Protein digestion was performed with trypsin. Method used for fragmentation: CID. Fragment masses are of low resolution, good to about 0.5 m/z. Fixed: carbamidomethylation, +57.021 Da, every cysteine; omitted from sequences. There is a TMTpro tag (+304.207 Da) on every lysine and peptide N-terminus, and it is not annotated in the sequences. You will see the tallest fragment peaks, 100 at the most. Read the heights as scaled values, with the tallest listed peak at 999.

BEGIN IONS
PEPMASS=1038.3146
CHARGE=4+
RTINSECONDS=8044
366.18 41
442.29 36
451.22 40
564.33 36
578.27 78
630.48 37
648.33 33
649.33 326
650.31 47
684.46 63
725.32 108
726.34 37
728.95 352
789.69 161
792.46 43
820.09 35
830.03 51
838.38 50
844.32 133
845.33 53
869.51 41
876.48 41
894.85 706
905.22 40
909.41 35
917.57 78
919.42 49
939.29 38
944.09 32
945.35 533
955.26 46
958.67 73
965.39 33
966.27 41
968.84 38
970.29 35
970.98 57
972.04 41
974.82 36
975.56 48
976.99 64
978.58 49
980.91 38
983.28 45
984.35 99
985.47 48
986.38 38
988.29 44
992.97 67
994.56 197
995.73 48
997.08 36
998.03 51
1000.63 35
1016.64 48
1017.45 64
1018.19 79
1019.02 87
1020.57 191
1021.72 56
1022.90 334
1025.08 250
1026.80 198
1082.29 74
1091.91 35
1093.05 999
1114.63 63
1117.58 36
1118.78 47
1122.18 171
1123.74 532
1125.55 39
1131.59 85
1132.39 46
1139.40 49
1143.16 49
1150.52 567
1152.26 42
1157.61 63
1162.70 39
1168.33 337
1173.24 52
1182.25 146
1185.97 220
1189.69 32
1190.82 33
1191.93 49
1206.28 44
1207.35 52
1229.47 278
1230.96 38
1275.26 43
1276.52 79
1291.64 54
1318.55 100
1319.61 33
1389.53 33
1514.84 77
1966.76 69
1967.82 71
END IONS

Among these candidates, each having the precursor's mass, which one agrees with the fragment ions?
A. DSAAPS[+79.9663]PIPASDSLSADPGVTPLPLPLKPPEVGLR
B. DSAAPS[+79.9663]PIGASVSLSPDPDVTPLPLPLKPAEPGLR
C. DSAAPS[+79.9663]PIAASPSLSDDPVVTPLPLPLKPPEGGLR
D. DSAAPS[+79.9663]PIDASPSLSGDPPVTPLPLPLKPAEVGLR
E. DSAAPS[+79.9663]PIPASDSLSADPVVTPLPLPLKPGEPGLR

E: DSAAPS[+79.9663]PIPASDSLSADPVVTPLPLPLKPGEPGLR.

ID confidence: 98%
Ions assigned:
y18^2 1093.05
y14^2 894.85
y19^2 1150.52
y15^2 945.35
b8 1123.74
y18^3 728.95
y31^3 1168.33
b4 649.33
y21^2 1229.47
y20^2 1185.97
y16^2 994.56
y12^2 789.69
b21^2 1182.25
y7 725.32
b17^2 984.35
b20^2 1131.59
b3 578.27
b17 13C 1967.82
b17 1966.76
y8 1157.61
b10 1291.64
b4 13C 650.31
y7 13C 726.34
y4 442.29